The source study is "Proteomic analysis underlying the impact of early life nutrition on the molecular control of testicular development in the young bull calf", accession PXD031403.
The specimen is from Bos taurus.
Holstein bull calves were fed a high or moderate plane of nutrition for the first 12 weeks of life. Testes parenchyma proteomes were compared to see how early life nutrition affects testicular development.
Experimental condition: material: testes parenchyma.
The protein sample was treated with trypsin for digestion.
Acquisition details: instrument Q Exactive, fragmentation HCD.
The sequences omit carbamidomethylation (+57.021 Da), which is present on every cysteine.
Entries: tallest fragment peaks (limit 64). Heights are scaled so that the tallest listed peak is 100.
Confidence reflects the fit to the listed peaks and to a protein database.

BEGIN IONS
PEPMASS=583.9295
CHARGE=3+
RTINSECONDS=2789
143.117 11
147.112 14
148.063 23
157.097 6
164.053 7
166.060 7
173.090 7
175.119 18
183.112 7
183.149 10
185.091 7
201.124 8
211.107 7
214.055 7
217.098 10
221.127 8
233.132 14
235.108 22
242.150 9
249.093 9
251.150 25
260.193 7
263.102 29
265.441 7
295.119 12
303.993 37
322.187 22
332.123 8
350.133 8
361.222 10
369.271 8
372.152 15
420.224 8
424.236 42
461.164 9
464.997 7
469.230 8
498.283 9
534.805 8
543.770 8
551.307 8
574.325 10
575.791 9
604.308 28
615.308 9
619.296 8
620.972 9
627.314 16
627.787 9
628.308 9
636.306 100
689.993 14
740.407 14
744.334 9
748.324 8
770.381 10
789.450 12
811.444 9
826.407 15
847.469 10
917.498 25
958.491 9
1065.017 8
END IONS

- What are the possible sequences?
  FDSEPSEM[Oxidation]ALEHSVR, probability 99%

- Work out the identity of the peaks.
  y1 175.12
a2 235.11
b2 263.10
b3-H2O 332.12
b3 350.13
y3 361.22
b4-H2O 461.16
y4 498.28
y11-CH4SO++ 604.31
y5 627.31
y11-NH3++ 627.79
y11++ 636.31
y6 740.41
y13++ 744.33
y7 811.44
y8 958.49

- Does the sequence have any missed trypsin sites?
  No missed cleavages.